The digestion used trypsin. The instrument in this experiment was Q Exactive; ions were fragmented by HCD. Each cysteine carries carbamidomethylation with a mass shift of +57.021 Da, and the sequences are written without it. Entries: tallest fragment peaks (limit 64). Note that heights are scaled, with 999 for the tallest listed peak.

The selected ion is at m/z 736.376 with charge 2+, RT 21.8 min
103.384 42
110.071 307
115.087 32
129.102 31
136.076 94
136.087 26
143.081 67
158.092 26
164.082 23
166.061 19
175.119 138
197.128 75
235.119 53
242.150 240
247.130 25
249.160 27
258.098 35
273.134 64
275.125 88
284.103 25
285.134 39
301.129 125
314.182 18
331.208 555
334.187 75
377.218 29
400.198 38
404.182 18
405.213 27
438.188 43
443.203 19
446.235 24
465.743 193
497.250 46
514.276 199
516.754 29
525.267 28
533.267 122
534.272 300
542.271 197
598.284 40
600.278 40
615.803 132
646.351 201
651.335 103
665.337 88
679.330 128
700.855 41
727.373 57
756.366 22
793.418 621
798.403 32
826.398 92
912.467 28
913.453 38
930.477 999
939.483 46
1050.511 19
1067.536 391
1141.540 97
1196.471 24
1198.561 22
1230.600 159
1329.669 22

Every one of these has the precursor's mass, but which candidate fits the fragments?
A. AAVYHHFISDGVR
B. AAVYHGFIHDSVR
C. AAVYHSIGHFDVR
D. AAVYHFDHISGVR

A (AAVYHHFISDGVR).

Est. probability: 99%
Peak annotations: 930.477 y8, 793.418 y7, 331.208 y3, 1067.536 y9, 110.071 imm. H, 534.272 y9^2, 242.150 b3, 646.351 y6, 514.276 a5, 542.271 b5, 465.743 y8^2, 1230.600 y10, 175.119 y1, 615.803 y10^2, 679.330 b6, 301.129 int(YH), 533.267 y5, 651.335 a6, 1141.540 b10, 136.076 imm. Y, 826.398 b7, 275.125 int(HH), 665.337 y11^2, 143.081 b2, 273.134 int(YH-CO), 727.373 precursor-H2O^2, 939.483 b8, 438.188 int(YHH), 700.855 y12^2, 285.134 int(HF), 913.453 y8-NH3, 400.198 int(VYH), 115.087 a2, 798.403 a7, 377.218 a4, 912.467 y8-H2O, 525.267 y9-H2O^2, 405.213 b4, 158.092 y1-NH3, 247.130 int(HH-CO), 446.235 y4, 1198.561 b11, 1329.669 y11, 1050.511 y9-NH3, 314.182 y3-NH3